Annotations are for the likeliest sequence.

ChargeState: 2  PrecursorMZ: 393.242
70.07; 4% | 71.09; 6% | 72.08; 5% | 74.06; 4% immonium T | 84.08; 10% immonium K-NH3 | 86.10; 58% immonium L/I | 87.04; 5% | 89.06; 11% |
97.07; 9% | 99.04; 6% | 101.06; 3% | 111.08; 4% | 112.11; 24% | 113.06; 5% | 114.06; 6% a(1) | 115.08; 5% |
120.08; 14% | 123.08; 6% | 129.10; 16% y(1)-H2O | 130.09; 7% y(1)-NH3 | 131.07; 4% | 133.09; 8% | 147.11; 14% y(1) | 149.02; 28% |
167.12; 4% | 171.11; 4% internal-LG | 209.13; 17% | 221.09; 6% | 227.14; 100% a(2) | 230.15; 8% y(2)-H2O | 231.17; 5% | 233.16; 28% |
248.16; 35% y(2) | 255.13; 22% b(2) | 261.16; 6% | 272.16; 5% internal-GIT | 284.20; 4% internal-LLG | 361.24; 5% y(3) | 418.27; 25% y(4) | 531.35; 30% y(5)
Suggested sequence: (+26.02)-DLLGITK, probability 85%; or anything else, probability 15%
Modified residues: an acetaldehyde adduct on the N-terminus | Backbone bonds with an ion: 5 of 6 | Precursor neutral mass: 784.469 Da

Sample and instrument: Protein digestion was performed with trypsin. Instrument of acquisition: Q Exactive. Fragments with a clear isotope pattern were recalculated as singly charged ions.